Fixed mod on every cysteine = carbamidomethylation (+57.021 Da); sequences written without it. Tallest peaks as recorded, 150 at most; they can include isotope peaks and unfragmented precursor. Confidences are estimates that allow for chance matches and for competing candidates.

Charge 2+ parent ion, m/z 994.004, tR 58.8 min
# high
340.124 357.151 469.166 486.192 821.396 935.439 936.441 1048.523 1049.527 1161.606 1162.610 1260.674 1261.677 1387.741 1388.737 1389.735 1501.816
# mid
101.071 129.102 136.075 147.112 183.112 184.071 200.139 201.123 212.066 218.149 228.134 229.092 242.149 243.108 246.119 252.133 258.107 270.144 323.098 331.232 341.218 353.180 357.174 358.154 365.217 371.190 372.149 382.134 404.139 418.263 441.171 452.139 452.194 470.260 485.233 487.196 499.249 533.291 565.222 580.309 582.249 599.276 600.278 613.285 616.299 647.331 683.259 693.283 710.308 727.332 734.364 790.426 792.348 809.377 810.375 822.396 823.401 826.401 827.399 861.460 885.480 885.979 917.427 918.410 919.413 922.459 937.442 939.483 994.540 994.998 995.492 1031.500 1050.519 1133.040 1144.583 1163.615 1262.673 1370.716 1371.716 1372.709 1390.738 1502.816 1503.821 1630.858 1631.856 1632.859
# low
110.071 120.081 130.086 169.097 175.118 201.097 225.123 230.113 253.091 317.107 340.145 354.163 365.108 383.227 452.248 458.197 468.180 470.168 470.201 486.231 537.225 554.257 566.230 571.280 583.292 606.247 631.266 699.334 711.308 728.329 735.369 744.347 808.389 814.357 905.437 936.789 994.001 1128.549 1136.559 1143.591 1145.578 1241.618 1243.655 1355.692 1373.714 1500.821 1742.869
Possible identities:
1) NNQELQVLLNSSNDSIAK, firm
Chemical formula: C82H139N25O32; Theoretical neutral mass: 1986.0018 Da; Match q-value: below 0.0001; Residues whose order the peaks leave open: none
Labelled peaks:
101.071 → imm(Q)
129.102 → y1-H2O
130.086 → y1-NH3
147.112 → y1
200.139 → y2-H2O
201.097 → a2
201.123 → y2-NH3
212.066 → b2-NH3
218.149 → y2
228.134 → internal QV
229.092 → b2
230.113 → internal QE-CO
242.149 → internal LQ
243.108 → internal NQ
258.107 → internal QE
317.107 → internal SND
331.232 → y3
340.124 → b3-NH3
341.218 → internal LQV
353.180 → internal QEL-H2O
357.151 → b3
358.154 → b3 M+1
371.190 → internal QEL
372.149 → internal NQE
404.139 → internal SSND
418.263 → y4
458.197 → a4
468.180 → b4-H2O
469.166 → b4-NH3
470.168 → b4-NH3 M+1
470.260 → internal ELQV
485.233 → internal NQEL
486.192 → b4
487.196 → b4 M+1
499.249 → internal QELQ
533.291 → y5
571.280 → a5
582.249 → b5-NH3
599.276 → b5
600.278 → b5 M+1
647.331 → y6
710.308 → b6-NH3
711.308 → b6-NH3 M+1
727.332 → b6
728.329 → b6 M+1
734.364 → y7
735.369 → y7 M+1
808.389 → b7-H2O
809.377 → b7-NH3
810.375 → b7-NH3 M+1
821.396 → y8
822.396 → y8 M+1
823.401 → y8 M+2
826.401 → b7
827.399 → b7 M+1
917.427 → y9-H2O
918.410 → y9-NH3
919.413 → y9-NH3 M+1
922.459 → b8-NH3
935.439 → y9
936.441 → y9 M+1
937.442 → y9 M+2
939.483 → b8
994.001 → p^2+
1031.500 → y10-NH3
1048.523 → y10
1049.527 → y10 M+1
1143.591 → y11-H2O
1144.583 → y11-NH3
1145.578 → y11-NH3 M+1
1161.606 → y11
1162.610 → y11 M+1
1163.615 → y11 M+2
1243.655 → y12-NH3
1260.674 → y12
1261.677 → y12 M+1
1262.673 → y12 M+2
1370.716 → y13-H2O
1371.716 → y13-NH3
1372.709 → y13-NH3 M+1
1373.714 → y13-NH3 M+2
1388.737 → y13
1389.735 → y13 M+1
1390.738 → y13 M+2
1501.816 → y14
1502.816 → y14 M+1
1503.821 → y14 M+2
1630.858 → y15
1631.856 → y15 M+1
1632.859 → y15 M+2

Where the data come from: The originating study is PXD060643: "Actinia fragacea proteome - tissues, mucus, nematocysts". The biological source of the sample is Actinia fragacea. Sample conditions: material: nematocysts; extract: SDT buffer protein extract, trypsin digest. The peptides come from proteins digested with trypsin. The instrument in this experiment was Q Exactive HF.